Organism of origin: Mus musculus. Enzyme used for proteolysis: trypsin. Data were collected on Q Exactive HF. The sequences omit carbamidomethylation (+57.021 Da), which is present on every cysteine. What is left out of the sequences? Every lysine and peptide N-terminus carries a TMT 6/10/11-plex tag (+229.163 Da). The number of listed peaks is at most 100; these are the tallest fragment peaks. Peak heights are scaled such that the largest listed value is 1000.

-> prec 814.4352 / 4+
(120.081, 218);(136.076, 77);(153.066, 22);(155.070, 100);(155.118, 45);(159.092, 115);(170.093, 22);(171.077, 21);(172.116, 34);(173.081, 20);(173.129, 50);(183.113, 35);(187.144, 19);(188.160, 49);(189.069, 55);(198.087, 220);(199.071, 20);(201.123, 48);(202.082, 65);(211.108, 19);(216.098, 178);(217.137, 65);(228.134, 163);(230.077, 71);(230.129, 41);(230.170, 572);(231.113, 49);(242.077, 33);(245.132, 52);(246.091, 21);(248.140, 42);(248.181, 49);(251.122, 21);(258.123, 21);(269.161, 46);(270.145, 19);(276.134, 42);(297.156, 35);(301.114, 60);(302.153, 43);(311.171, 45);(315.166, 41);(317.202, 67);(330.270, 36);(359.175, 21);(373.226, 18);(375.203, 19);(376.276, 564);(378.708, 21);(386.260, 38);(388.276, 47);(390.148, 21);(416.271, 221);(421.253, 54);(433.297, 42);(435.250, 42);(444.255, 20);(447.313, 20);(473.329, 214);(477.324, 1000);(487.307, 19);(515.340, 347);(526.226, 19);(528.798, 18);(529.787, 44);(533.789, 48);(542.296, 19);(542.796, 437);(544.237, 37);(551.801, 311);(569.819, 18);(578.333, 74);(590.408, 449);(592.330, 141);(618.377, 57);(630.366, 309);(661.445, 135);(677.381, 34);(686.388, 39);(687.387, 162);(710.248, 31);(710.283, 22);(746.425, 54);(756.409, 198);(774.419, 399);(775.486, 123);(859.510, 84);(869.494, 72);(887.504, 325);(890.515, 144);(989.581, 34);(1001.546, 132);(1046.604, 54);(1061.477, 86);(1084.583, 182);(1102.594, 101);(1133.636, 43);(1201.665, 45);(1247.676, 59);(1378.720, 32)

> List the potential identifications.
SVVN[Deamidated]GSINTVLGMVQFMNSGVDNAITK
Confidence in the match: 0.99

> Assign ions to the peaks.
imm(F) 120.081
internal SI-CO 173.129
internal SI-H2O 183.113
internal GM 189.069
internal NT-H2O 198.087
internal SI 201.123
internal NS 202.082
internal NT 216.098
internal IN 228.134
internal DN 230.077
whole tag 230.170
internal MN 246.091
internal QF-CO 248.140
internal QF 276.134
internal SIN-H2O 297.156
internal DNA 301.114
internal LGM 302.153
internal SIN 315.166
b1 317.202
internal MVQ 359.175
internal VQF 375.203
y1 376.276
a2 388.276
b2 416.271
y2 477.324
b3 515.340
y3 590.408
b4 630.366
y4 661.445
b5 687.387
a6 746.425
b6-H2O 756.409
b6 774.419
y5 775.486
a7 859.510
b7-H2O 869.494
b7 887.504
y6 890.515
y7 989.581
b8 1001.546
y8 1046.604
b9-H2O 1084.583
b9 1102.594
y9 1133.636
b10 1201.665
y10 1247.676
y11 1378.720

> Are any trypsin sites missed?
No.